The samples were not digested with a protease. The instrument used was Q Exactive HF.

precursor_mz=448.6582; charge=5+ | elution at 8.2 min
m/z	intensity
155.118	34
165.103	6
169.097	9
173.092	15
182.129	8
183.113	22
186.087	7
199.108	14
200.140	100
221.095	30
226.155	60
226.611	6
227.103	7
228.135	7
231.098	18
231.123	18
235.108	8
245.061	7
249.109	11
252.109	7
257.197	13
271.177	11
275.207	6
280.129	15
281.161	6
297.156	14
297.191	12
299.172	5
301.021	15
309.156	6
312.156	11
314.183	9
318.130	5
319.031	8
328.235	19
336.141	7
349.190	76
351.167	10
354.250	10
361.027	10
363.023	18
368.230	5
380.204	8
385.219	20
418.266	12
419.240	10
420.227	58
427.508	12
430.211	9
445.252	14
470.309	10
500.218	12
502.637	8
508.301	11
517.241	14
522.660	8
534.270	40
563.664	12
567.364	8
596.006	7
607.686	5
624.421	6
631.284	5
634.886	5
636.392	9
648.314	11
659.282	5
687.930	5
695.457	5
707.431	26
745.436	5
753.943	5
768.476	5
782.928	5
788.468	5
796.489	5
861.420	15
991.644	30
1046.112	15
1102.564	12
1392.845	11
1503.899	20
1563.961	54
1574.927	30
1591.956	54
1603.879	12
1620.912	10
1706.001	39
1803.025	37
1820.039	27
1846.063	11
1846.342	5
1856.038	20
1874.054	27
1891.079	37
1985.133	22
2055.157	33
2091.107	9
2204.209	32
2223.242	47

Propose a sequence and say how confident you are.
AKKHNKKGLKKMQANNAKAM (99%)

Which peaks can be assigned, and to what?
182.129 b2-H2O
183.113 b2-NH3
186.087 int(AN)
200.140 b2
221.095 y2
252.109 int(HN)
257.197 int(KK)
271.177 int(AKA)
314.183 int(NAK)
328.235 b3
349.190 y3
380.204 int(KHN)
385.219 int(NAKA)
418.266 b7^2
420.227 y4
445.252 precursor-NH3^5
508.301 int(KKHN)
517.241 y5-NH3
534.270 y5
567.364 b10^2
631.284 y6-NH3
648.314 y6
687.930 b12-H2O^2
707.431 b6
796.489 b14^2
1503.899 b13-NH3
1563.961 a14
1574.927 b14-NH3
1591.956 b14
1706.001 b15
1803.025 b16-NH3
1820.039 b16
1874.054 b17-NH3
1891.079 b17